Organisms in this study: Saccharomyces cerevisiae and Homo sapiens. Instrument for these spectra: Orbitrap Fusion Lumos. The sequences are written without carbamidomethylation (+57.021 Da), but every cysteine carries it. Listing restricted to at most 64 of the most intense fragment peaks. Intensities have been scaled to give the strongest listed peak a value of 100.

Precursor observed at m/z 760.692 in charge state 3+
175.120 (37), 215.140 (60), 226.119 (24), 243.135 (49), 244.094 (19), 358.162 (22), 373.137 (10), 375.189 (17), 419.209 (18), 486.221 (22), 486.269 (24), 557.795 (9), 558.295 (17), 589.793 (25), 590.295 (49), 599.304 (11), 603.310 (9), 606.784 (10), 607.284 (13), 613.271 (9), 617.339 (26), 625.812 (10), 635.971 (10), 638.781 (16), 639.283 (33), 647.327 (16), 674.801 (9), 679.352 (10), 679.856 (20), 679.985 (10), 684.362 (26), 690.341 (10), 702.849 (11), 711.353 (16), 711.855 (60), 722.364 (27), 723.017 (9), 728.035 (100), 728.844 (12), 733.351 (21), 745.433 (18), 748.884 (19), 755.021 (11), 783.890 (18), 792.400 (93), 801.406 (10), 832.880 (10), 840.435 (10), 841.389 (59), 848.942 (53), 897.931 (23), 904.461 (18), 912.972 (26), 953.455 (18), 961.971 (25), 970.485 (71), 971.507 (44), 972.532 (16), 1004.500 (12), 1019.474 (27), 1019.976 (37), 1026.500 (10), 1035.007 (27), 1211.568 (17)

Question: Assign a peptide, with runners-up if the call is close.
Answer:
1. LEDQLSEGRNS[Phospho]PEKAENKR | confident, 99%

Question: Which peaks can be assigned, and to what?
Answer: 175.120 (y1+), 215.140 (a2+), 243.135 (b2+), 244.094 (int(DQ)), 358.162 (b3+), 373.137 (int(EDQ)), 486.221 (b4+), 486.269 (y8++), 599.304 (b5+), 617.339 (y5+), 679.985 (y17+++), 684.362 (y12-H3PO4++), 728.035 (precursor-H3PO4+++), 733.351 (y12++), 745.433 (y6+), 748.884 (y13-H3PO4++), 755.021 (precursor-NH3+++), 792.400 (y14-H3PO4++), 832.880 (y14-NH3++), 841.389 (y14++), 848.942 (y15-H3PO4++), 897.931 (y15++), 912.972 (y16-H3PO4++), 953.455 (y16-NH3++), 970.485 (y17-H3PO4++), 1004.500 (b18-H3PO4++), 1019.474 (y17++), 1019.976 (y17++ isotope), 1035.007 (y18-H3PO4++), 1211.568 (b11-H3PO4+)